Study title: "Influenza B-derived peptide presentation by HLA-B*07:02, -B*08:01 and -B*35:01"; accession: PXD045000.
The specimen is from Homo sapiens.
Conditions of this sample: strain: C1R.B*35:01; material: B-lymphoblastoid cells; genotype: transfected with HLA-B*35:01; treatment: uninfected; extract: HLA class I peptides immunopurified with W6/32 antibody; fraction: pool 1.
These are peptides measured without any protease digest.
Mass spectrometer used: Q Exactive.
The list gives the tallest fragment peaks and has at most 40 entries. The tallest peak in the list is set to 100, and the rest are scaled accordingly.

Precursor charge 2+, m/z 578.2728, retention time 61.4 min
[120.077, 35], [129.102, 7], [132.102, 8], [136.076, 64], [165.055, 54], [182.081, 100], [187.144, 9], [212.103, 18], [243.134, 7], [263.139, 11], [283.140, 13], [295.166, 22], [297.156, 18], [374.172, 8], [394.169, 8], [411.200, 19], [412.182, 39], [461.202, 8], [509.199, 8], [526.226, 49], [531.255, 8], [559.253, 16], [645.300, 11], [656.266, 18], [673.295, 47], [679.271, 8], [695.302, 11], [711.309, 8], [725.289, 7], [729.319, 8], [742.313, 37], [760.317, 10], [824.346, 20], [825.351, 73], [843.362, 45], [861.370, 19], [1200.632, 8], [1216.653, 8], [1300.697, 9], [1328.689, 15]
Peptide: NPAQDFSTLY
ID confidence: secure
Mods: none | Chemical formula: C52H74N12O18 | Theoretical neutral mass: 1154.5244 Da | Precursor mass error: +5.7 ppm | Matched intensity: 62% | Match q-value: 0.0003 | Organism: Homo sapiens | Neutral mass: 1154.531 Da | Stretches of unproven order: N1-P2, S7-T8
Peak labels: 182.08 y1, 136.08 imm(Y), 526.23 b5, 673.30 b6, 843.36 b8-H2O, 412.18 int. PAQD, 742.31 b7-H2O, 295.17 y2, 411.20 b4, 861.37 b8, 212.10 b2, 656.27 b6-NH3, 297.16 int. PAQ, 559.25 int. PAQDF, 283.14 b3, 645.30 a6, 394.17 b4-NH3, 509.20 b5-NH3